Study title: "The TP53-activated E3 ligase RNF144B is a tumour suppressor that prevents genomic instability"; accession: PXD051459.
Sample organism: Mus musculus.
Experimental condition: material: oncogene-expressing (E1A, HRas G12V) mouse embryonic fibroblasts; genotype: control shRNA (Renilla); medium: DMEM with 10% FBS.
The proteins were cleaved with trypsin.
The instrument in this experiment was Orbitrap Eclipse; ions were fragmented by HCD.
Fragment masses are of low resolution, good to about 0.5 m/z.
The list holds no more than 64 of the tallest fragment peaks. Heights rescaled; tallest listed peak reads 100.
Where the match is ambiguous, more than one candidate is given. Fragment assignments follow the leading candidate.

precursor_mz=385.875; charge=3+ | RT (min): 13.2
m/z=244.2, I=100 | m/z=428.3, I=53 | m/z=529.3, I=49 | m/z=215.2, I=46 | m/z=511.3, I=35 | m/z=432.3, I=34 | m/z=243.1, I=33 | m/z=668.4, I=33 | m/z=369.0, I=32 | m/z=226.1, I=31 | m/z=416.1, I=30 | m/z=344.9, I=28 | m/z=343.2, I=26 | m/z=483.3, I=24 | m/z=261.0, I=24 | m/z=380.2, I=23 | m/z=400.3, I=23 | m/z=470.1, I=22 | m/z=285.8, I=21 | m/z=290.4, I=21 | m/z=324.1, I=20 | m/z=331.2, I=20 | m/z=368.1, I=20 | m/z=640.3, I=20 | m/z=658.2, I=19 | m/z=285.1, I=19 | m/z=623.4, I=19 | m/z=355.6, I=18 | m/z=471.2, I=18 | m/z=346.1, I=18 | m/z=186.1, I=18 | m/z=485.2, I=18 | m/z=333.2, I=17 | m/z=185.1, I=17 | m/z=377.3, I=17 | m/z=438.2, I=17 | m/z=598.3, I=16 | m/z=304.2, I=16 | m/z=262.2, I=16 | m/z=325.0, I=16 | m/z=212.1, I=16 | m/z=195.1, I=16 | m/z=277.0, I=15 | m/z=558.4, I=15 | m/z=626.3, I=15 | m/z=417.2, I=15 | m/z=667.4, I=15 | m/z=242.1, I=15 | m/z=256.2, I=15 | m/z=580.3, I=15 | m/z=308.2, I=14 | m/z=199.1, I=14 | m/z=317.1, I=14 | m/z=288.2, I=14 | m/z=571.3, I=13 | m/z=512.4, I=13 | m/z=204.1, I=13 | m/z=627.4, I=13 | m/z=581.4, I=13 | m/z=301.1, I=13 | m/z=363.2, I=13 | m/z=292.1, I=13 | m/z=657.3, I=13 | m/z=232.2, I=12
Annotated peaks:
y2+	244.2
y4+	400.3
y6+	558.4
b5+	511.3
b6+	598.3
y2-H2O+	226.1
y3+ or b3+	343.2
b5+ iso1	512.4
First choice: DARPASSAGVPK (confidence 99%)
Theoretical neutral mass: 1154.6044 Da
Intensity explained: 19%
Backbone bonds with an ion: 4 of 11
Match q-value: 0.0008
Taxon: Mus musculus
Observed mass: 1154.603 Da
Residues whose order the peaks leave open: D1-A5, S7-A8, G9-V10, P11-K12